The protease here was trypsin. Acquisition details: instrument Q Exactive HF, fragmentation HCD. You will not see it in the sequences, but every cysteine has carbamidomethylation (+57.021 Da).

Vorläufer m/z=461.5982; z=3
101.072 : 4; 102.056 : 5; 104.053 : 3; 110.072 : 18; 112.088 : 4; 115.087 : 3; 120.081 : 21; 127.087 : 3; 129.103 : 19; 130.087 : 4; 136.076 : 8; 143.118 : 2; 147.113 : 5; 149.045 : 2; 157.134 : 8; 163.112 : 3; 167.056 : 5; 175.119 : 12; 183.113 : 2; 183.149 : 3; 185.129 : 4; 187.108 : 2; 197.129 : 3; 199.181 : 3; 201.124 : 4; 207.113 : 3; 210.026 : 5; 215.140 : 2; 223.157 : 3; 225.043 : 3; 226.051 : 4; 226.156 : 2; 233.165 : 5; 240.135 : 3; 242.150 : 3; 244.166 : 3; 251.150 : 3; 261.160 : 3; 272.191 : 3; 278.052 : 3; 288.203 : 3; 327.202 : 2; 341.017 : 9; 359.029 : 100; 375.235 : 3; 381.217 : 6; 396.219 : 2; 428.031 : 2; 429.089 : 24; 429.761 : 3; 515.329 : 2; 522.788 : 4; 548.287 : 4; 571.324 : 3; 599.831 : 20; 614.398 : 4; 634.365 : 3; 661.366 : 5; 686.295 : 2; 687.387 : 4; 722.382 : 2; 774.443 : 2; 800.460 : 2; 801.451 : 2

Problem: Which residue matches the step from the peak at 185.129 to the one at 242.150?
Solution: The difference is 57.021, which corresponds to glycine (G), residue mass 57.021.

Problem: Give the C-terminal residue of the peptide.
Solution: Arginine, R.

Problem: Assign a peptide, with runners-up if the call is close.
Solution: ALGPGELSDRVLR
Estimated confidence: 99%
Alternatives: none in contention

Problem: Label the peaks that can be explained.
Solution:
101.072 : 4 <?>; 102.056 : 5 <Imm-E>; 104.053 : 3 <?>; 110.072 : 18 <?>; 112.088 : 4 <Imm-R-NH3>; 115.087 : 3 <?>; 120.081 : 21 <?>; 127.087 : 3 <?>; 129.103 : 19 <?>; 130.087 : 4 <?>; 136.076 : 8 <?>; 143.118 : 2 <?>; 147.113 : 5 <?>; 149.045 : 2 <?>; 157.134 : 8 <a(2)>; 163.112 : 3 <?>; 167.056 : 5 <?>; 175.119 : 12 <y(1)>; 183.113 : 2 <?>; 183.149 : 3 <?>; 185.129 : 4 <b(2)>; 187.108 : 2 <?>; 197.129 : 3 <?>; 199.181 : 3 <?>; 201.124 : 4 <?>; 207.113 : 3 <?>; 210.026 : 5 <?>; 215.140 : 2 <?>; 223.157 : 3 <?>; 225.043 : 3 <?>; 226.051 : 4 <?>; 226.156 : 2 <?>; 233.165 : 5 <?>; 240.135 : 3 <?>; 242.150 : 3 <b(3)>; 244.166 : 3 <?>; 251.150 : 3 <?>; 261.160 : 3 <?>; 272.191 : 3 <y(4)^2>; 278.052 : 3 <?>; 288.203 : 3 <y(2)>; 327.202 : 2 <?>; 341.017 : 9 <?>; 359.029 : 100 <?>; 375.235 : 3 <?>; 381.217 : 6 <y(10)^3>; 396.219 : 2 <b(5)>; 428.031 : 2 <?>; 429.089 : 24 <?>; 429.761 : 3 <y(7)^2>; 515.329 : 2 <?>; 522.788 : 4 <y(9)^2>; 548.287 : 4 <b(11)^2>; 571.324 : 3 <y(10)^2>; 599.831 : 20 <y(11)^2>; 614.398 : 4 <?>; 634.365 : 3 <?>; 661.366 : 5 <?>; 686.295 : 2 <?>; 687.387 : 4 <?>; 722.382 : 2 <?>; 774.443 : 2 <?>; 800.460 : 2 <?>; 801.451 : 2 <?>